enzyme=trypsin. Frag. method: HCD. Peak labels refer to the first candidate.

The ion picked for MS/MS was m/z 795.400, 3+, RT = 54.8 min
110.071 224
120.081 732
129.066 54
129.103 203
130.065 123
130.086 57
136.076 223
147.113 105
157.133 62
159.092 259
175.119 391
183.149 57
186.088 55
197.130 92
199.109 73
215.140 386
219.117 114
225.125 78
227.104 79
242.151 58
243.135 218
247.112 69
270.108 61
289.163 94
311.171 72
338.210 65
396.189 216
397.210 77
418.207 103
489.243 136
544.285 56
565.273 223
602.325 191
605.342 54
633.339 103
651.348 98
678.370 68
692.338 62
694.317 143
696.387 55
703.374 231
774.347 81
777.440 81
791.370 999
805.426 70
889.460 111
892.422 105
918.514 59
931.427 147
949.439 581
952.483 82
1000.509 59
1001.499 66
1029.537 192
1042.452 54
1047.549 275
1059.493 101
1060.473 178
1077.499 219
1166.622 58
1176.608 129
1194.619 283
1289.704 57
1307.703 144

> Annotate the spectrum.
791.370 = y6, 120.081 = immonium F, 949.439 = y8, 175.119 = y1, 215.140 = a2, 1194.619 = b11, 1047.549 = b10, 110.071 = immonium H, 565.273 = y4, 1077.499 = y9, 243.135 = b2, 396.189 = y6^2+, 1029.537 = b10-H2O, 1060.473 = y9-NH3, 931.427 = y8-H2O, 1307.703 = b12, 694.317 = y5, 1176.608 = b11-H2O, 892.422 = y7, 418.207 = y3, 633.339 = b6-H2O, 1059.493 = y9-H2O, 651.348 = b6, 774.347 = y6-NH3, 227.104 = PE internal, 225.125 = b2-H2O, 397.210 = PGLE internal, 199.109 = TP internal, 805.426 = b8, 338.210 = b3-H2O, 918.514 = b9, 242.151 = LQ internal, 1166.622 = a11, 186.088 = QG internal

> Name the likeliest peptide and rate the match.
ELLASHPGLEFLQGTPEFQDR - 99%

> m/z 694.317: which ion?
m/z 694.317: y5, the last 5 residues (EFQDR), charge 1+.

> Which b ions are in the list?
b2, b6, b8, b9, b10, b11 and b12.